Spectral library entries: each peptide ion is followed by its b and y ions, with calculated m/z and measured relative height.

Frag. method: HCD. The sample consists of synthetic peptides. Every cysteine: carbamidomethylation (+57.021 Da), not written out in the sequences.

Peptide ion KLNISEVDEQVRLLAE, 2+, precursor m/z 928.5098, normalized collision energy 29
148.060 348 y1
219.098 152 y2
242.186 206 b2
356.229 400 b3
469.313 506 b4
556.345 229 b5
601.367 309 y5
685.388 271 b6
700.435 232 y6
706.381 329 b12++
762.923 360 b13++
784.456 251 b7
819.465 973 b14++
828.494 254 y7
854.983 797 b15++
899.483 344 b8
957.536 900 y8
1028.526 105 b9
1072.563 620 y9
1171.632 527 y10
1255.653 95 b11
1300.674 313 y11
1387.706 999 y12
1500.790 150 y13

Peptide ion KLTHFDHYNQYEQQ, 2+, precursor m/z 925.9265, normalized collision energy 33
147.076 999 y1
242.186 237 b2
275.135 226 y2
343.234 105 b3
440.227 233 b7++
480.293 146 b4
521.759 290 b8++
578.780 631 b9++
627.361 163 b5
642.810 528 b10++
742.388 280 b6
805.337 175 y12++
879.447 337 b7

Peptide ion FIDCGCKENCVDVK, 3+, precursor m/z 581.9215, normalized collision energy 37
147.113 678 y1
246.181 999 y2
261.160 125 b2
361.208 332 y3
376.187 39 b3
460.277 45 y4
604.774 57 y10++
620.307 45 y5
684.789 245 y11++
734.350 139 y6
742.302 359 y12++
798.844 36 y13++
863.393 261 y7
991.488 188 y8
1208.540 126 y10

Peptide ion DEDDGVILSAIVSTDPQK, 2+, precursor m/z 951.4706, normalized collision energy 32
147.113 78 y1
245.077 238 b2
275.171 23 y2
360.104 125 b3
372.224 999 y3
475.131 96 b4
487.251 153 y4
532.152 246 b5
588.299 138 y5
631.221 315 b6
675.331 440 y6
744.305 118 b7
774.399 300 y7
857.389 43 b8
887.483 228 y8
958.520 238 y9
1045.552 538 y10
1158.636 563 y11
1271.721 624 y12
1370.789 31 y13
1427.810 52 y14

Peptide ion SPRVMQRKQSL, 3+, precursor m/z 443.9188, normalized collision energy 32
132.102 588 y1
185.092 67 b2
219.134 593 y2
341.193 109 b3
428.235 226 b7++
440.262 350 b4
492.282 932 b8++
556.311 999 b9++
599.827 649 b10++
621.859 276 y10++

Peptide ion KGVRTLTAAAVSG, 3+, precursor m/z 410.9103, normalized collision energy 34
163.071 999 y2
186.124 6 b2
262.140 8 y3
285.192 6 b3
328.216 17 b6++
378.740 84 b7++
414.259 431 b8++
449.777 752 b9++
485.296 304 b10++
534.830 11 b11++
542.341 12 b5
655.425 31 b6
756.473 38 b7
827.510 158 b8
898.547 316 b9
969.584 407 b10

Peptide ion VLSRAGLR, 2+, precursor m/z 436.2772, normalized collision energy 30
175.119 999 y1
213.160 348 b2
286.685 59 y5++
288.203 36 y2
300.192 25 b3
330.201 121 y6++
345.224 117 y3
386.743 134 y7++
416.262 279 y4
456.293 116 b4
527.330 18 b5
584.352 90 b6
659.395 86 y6
697.436 376 b7

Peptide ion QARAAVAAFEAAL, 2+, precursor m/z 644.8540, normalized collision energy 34
132.102 100 y1
203.139 151 y2
274.176 27 y3
299.177 16 b6++
334.696 135 b7++
370.214 398 b8++
403.219 5 y4
427.241 4 b4
443.748 176 b9++
498.278 30 b5
508.270 146 b10++
543.788 17 b11++
597.347 109 b6
668.384 242 b7
739.421 999 b8
886.489 312 b9
1015.532 212 b10
1086.569 73 b11
1157.606 22 b12

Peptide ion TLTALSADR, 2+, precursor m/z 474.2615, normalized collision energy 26
175.119 83 y1
215.139 430 b2
281.153 12 y5++
290.146 17 y2
316.187 90 b3
361.183 47 y3
367.196 66 y7++
387.224 37 b4
423.738 15 y8++
448.215 288 y4
500.308 14 b5
561.299 311 y5
632.336 279 y6
733.384 999 y7

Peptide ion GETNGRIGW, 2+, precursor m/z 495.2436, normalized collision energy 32
187.071 461 b2
205.097 235 y1
262.119 250 y2
288.119 68 b3
351.688 23 y6++
375.203 42 y3
393.199 42 b8++
402.212 40 y7++
531.304 61 y4
588.325 730 y5
615.284 123 b6
702.368 823 y6
728.369 54 b7
785.390 141 b8
803.416 999 y7

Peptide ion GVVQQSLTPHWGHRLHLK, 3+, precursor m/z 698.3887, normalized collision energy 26
147.113 169 y1
157.097 115 b2
256.166 174 b3
512.283 77 b5
640.860 316 y10++
691.384 251 y11++
747.926 282 y12++
791.442 796 y13++
855.471 999 y14++
910.499 117 b9
919.500 553 y15++
969.034 331 y16++